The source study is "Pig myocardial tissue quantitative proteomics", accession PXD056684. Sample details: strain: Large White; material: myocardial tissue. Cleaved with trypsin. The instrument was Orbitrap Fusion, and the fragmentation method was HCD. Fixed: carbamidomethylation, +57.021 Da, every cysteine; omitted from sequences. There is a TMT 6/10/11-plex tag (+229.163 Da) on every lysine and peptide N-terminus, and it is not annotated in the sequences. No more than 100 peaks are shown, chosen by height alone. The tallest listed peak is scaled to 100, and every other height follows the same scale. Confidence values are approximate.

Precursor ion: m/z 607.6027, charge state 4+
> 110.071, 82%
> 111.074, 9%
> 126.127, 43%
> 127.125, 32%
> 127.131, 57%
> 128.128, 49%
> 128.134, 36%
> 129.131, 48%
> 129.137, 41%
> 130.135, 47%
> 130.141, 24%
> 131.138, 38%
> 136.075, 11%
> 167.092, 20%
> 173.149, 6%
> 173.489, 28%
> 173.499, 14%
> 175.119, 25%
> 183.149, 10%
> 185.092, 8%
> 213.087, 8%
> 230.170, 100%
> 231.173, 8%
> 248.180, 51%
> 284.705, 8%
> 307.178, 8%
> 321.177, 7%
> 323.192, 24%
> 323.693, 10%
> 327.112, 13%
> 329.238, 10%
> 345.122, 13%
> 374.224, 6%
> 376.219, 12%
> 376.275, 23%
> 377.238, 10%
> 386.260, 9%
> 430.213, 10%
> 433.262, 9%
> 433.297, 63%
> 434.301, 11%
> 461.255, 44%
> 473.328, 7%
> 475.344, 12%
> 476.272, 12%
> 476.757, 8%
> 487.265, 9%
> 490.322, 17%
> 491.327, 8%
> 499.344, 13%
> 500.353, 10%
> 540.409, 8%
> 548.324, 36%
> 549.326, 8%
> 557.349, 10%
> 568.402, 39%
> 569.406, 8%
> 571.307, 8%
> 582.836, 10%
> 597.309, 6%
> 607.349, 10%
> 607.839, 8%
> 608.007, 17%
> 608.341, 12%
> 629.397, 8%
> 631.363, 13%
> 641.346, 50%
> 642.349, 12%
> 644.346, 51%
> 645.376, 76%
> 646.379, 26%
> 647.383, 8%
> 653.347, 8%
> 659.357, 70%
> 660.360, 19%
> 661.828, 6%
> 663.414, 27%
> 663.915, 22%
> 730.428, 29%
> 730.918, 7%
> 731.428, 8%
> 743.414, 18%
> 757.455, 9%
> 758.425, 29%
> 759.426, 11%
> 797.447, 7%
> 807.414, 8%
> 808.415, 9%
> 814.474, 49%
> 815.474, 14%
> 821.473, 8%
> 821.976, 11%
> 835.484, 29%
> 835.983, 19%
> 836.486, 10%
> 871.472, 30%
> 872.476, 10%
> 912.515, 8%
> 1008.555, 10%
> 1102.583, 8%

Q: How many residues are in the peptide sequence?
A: It has 17 residues.

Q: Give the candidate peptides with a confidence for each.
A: SGSPTVPIKPSCIPN(deam)GK (99%)

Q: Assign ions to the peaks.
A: y_1 376.28, y_2 433.30, y_3 548.32, y_4 645.38, y_4(2+) 323.19, y_8 1102.58, y_9(2+) 730.43, b_2 374.22, b_3 461.26, b_5 659.36, b_6 758.43, b_9(2+) 663.41, b_5-H2O 641.35, a_3 433.26, a_5 631.36, int PSC-H2O 327.11, int PSC 345.12, int PIK 568.40, int PIKPSC 912.52, intact tag 230.17, reporter 126.13, reporter 127.13, reporter 127.13, reporter 128.13, reporter 128.13, reporter 129.13, reporter 129.14, reporter 130.14, reporter 130.14, reporter 131.14, intact tag+i 231.17, y_4(2+)+i 323.69, y_2+i 434.30, y_3+i 549.33, int PIK+i 569.41, b_5-H2O+i 642.35, y_4+i 646.38, y_4+2i 647.38, b_5+i 660.36, b_9(2+)+i 663.92, b_6+i 759.43

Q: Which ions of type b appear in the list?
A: b2, b3, b5, b6 and b9.

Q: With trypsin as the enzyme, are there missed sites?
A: None were missed.